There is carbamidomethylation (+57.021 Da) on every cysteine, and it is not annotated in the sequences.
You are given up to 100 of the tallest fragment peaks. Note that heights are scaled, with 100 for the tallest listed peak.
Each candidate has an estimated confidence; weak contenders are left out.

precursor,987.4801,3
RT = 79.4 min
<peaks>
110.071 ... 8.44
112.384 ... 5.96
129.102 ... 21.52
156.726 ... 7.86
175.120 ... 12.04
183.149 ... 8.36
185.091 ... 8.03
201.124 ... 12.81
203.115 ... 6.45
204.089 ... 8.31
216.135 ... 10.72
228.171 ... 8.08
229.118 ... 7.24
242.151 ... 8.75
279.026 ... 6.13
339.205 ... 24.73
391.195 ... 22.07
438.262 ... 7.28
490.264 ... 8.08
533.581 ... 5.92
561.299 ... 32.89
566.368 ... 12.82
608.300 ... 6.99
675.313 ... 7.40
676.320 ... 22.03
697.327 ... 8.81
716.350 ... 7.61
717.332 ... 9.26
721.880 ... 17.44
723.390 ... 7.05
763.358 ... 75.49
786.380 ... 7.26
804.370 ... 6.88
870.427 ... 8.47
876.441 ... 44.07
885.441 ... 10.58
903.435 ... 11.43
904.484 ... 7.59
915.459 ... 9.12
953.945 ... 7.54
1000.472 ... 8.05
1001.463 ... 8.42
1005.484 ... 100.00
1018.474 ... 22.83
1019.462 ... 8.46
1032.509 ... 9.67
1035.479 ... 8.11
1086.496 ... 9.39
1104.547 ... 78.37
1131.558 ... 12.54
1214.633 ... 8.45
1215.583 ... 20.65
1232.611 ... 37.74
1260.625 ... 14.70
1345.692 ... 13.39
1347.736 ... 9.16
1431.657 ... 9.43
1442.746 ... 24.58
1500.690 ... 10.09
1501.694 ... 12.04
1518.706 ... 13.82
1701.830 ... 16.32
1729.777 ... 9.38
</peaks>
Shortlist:
* ESKPSSTSVDLQGDSPLQVEISDAVSER (confident, 99%)
Mods: none | Molecular formula: C122H202N34O51 | Precursor error: -2.5 ppm | Protein: Sorting nexin (Snx32, F1LU14) | Species: Rattus norvegicus | Order taken from the database: E1-T7, G13-D14, S26-E27
What each peak is:
- 175.120: y1
- 185.091: internal PS
- 201.124: internal IS
- 216.135: internal SK
- 229.118: internal DL
- 242.151: internal LQ
- 339.205: internal PLQ
- 391.195: y3
- 490.264: y4
- 561.299: y5
- 608.300: y11-NH3++
- 676.320: y6
- 717.332: b7
- 721.880: y13++
- 763.358: y7
- 804.370: b8
- 876.441: y8
- 885.441: b9-H2O
- 903.435: b9
- 915.459: y17++
- 1000.472: b10-H2O
- 1005.484: y9
- 1018.474: b10
- 1104.547: y10
- 1131.558: b11
- 1215.583: y11-NH3
- 1232.611: y11
- 1345.692: y12
- 1431.657: b14
- 1442.746: y13
- 1500.690: b15-H2O
- 1501.694: b15-NH3
- 1518.706: b15
- 1701.830: y16

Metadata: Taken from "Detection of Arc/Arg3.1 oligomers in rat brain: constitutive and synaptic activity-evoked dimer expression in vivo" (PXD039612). Sample species: Rattus norvegicus. Proteolytic enzyme: trypsin. The measurements used Orbitrap Exploris 480 as the mass spectrometer and HCD for fragmentation.